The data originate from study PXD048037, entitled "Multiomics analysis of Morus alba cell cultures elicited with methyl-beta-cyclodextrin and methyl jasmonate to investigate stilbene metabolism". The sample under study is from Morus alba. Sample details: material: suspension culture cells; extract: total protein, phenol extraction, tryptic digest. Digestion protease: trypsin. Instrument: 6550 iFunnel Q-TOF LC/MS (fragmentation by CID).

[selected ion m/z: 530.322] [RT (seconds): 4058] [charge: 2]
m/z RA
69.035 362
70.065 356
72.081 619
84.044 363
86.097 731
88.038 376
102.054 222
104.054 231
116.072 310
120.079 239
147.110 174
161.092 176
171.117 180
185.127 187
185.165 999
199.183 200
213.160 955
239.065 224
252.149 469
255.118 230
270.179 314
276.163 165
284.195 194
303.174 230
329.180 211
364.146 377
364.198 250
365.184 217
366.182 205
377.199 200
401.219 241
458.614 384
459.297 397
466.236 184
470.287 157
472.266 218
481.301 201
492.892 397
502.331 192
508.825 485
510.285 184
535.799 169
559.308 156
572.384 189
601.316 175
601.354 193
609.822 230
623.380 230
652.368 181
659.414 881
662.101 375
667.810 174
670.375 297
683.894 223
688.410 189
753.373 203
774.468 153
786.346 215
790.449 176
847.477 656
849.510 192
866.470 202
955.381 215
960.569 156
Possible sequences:
* VLGMSLLK(carb)R 0.90
PTMs: carbamylation on K8
Molecular formula: C46H86N14O12S
Theoretical neutral mass: 1058.6270 Da
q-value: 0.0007
Peaks accounted for: a2 185.165, b2 213.160, y5 659.414, immonium L/I 86.097, y7 847.477, immonium V 72.081, y3 459.297, b3 270.179, b4 401.219, immonium M 104.054, y8-17^2 472.266, y4 572.384, y6 790.449, y8 960.569